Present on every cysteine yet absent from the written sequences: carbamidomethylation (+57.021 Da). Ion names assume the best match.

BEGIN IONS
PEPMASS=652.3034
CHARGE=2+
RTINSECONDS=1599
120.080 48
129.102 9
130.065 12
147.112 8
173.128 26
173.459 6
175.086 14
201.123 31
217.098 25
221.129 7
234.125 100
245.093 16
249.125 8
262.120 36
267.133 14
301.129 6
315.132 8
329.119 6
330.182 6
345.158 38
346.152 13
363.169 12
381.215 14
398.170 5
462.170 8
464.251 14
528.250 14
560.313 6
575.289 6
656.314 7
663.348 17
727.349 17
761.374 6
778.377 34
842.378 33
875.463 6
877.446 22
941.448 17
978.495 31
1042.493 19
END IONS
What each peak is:
y1 +K 147.112
y3 +FS 381.215
y4 +M[Oxidation] 528.250
y5 +Q 656.314
y6 +A 727.349
y7 +D 842.378
y8 +V 941.448
y9 +T 1042.493
b2 +NF 262.120
b3 +T 363.169
y1-H2O 129.102
y4-CH4SO 464.251
y6-CH4SO 663.348
y7-CH4SO 778.377
y8-CH4SO 877.446
y9-CH4SO 978.495
b2-NH3 245.093
b3-H2O 345.158
a2 234.125
int TV-CO 173.128
int TV 201.123
int FT-CO 221.129
int FT 249.125
int DAQ 315.132
int DAQM[Oxidation] 462.170
F immonium 120.080
What it could be:
* NFTVDAQM[Oxidation]FSK (confidence 99%)
Chemical formula: C57H86N14O19S
Explained intensity: 82%
Bonds covered: 8 of 10
Species: Fusobacterium nucleatum
Order not fixed by the main ion series: N1-F2, F9-S10

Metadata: The sample was taken from Fusobacterium nucleatum subsp. nucleatum ATCC 23726. Enzyme used for proteolysis: trypsin. The instrument in this experiment was Orbitrap Fusion; ions were fragmented by HCD.